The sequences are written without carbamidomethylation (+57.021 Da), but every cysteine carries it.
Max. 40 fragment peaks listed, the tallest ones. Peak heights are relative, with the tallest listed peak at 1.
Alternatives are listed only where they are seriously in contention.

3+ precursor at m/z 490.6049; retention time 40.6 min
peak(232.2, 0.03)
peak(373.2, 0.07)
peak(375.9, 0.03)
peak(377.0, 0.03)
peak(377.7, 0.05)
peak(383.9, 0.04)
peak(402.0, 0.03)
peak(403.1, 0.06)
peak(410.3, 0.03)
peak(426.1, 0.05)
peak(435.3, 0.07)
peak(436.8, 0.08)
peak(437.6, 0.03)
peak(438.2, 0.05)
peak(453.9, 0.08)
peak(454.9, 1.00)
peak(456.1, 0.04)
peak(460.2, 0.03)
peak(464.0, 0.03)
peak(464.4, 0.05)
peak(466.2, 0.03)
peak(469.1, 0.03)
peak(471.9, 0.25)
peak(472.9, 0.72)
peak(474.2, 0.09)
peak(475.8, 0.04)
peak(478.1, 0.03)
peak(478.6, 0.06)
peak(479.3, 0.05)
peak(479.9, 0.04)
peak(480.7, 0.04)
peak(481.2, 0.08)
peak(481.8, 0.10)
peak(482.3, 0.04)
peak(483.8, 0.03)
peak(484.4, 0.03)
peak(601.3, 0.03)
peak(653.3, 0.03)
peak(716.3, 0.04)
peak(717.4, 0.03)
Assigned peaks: y3 +TPR (373.2), y5 +DI (601.3), y6 +D (716.3), b6 (653.3)
Sequences that fit:
1. SKPINLTDDITPR: very likely
Modifications: none
Elemental formula: C63H108N18O22
Precursor mass error: +2.9 ppm
Intensity explained: 5%
Cleavages seen: 4 of 12
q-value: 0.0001
Residues the ladder does not order: S1-L6, D9-I10, T11-R13

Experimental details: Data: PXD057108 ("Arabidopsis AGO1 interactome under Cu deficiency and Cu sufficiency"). Species sampled: Arabidopsis thaliana. Experimental condition: strain: Col-0; material: seedlings; time: 12 days growth; extract: Strep-Tactin affinity purification of TST-AGO1 complexes. Enzyme: trypsin. MS/MS on Orbitrap Fusion, fragmentation by CID. Fragment m/z values are accurate only to about 0.5.